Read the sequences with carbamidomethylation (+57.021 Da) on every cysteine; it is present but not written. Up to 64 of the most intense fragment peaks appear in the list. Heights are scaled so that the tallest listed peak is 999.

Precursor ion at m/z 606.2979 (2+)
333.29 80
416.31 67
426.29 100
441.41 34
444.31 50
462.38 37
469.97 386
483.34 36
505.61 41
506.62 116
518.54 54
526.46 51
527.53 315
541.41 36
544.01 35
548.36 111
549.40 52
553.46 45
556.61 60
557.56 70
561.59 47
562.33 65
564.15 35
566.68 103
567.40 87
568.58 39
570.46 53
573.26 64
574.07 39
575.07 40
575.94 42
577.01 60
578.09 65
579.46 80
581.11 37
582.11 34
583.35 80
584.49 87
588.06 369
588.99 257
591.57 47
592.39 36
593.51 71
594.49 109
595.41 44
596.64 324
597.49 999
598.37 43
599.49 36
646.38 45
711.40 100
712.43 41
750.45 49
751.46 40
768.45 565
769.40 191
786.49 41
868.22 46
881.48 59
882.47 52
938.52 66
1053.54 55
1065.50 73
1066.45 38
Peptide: GTDGLGYSKGEK
Match probability: 99%
Formula: C51H82N14O20 | Calculated mass: 1210.5830 Da | Precursor mass error: -1.4 ppm | Matched intensity: 52% | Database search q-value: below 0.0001 | Neutral mass: 1210.581 Da | Order not shown by the fragments: G1-T2, S8-K9, G10-E11
Marked peaks: 333.29: y3 | 416.31: a5 | 426.29: b5-H2O | 469.97: y9++ | 483.34: b6-H2O | 527.53: y10++ | 548.36: y5 | 549.40: y5 isotope | 597.49: parent-H2O++ | 646.38: b7-H2O | 711.40: y6 | 712.43: y6 isotope | 750.45: y7-H2O | 768.45: y7 | 769.40: y7 isotope | 881.48: y8 | 938.52: y9 | 1053.54: y10 | 1065.50: b11 | 1066.45: b11 isotope

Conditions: The sample was taken from Magallana gigas. Cleavage enzyme: trypsin. Low-resolution MS/MS; allow 0.5 m/z on fragment masses.